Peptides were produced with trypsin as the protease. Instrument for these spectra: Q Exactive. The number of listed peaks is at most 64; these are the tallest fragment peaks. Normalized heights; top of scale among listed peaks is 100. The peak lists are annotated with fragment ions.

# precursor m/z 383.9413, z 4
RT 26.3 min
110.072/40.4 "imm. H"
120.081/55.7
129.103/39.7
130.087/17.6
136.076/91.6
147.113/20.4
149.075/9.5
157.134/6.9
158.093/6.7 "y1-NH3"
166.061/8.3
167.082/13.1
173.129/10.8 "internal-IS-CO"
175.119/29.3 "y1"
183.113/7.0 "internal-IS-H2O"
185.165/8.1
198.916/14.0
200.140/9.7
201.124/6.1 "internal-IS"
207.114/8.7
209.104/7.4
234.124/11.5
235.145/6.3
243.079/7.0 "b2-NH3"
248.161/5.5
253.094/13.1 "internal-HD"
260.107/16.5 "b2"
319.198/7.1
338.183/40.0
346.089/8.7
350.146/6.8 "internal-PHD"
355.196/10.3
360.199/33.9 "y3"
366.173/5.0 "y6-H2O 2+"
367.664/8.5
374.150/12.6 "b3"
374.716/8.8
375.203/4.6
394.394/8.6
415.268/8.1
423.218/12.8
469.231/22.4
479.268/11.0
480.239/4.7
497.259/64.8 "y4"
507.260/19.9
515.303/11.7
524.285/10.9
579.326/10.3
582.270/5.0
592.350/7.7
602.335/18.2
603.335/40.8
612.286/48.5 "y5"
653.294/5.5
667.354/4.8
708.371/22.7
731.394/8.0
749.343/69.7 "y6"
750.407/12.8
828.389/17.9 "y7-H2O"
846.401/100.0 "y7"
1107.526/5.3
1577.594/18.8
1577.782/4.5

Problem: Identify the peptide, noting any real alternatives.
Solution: MQNISLPHDHGQR 99%